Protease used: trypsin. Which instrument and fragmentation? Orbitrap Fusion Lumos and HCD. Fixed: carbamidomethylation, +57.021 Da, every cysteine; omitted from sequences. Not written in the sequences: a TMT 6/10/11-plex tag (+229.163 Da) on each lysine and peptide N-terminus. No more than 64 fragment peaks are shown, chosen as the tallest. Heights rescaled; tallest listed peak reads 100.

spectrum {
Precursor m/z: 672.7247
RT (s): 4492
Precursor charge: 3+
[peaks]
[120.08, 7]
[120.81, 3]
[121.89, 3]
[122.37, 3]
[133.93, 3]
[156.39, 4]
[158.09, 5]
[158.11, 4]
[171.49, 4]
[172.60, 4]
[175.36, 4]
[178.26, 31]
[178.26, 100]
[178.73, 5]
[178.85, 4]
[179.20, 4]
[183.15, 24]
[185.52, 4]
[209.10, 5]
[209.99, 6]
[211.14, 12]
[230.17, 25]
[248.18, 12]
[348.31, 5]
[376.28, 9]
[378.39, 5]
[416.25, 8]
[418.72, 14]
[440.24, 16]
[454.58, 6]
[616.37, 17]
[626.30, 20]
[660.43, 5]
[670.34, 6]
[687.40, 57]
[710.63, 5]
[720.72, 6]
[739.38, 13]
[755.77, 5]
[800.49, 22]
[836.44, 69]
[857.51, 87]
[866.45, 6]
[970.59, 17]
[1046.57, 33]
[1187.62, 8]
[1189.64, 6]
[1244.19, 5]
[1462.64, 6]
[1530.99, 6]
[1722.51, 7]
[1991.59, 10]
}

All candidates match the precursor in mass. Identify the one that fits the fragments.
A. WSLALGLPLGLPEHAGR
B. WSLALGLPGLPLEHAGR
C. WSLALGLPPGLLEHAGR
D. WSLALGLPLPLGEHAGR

Answer: D (WSLALGLPLPLGEHAGR). Tally of matched b and y ions: 10 for A, 8 for B, 8 for C and 12 for D.

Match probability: 99%
Fragment annotation: y1-NH3 = 158.09 | int(LP-CO) = 183.15 | int(HA) = 209.10 | int(LP) = 211.14 | intact tag = 230.17 | b1 = 416.25 | y8²⁺ = 418.72 | y4 = 440.24 | b3 = 616.37 | y6 = 626.30 | b4 = 687.40 | y7 = 739.38 | b5 = 800.49 | y8 = 836.44 | b6 = 857.51 | b7 = 970.59 | y10 = 1046.57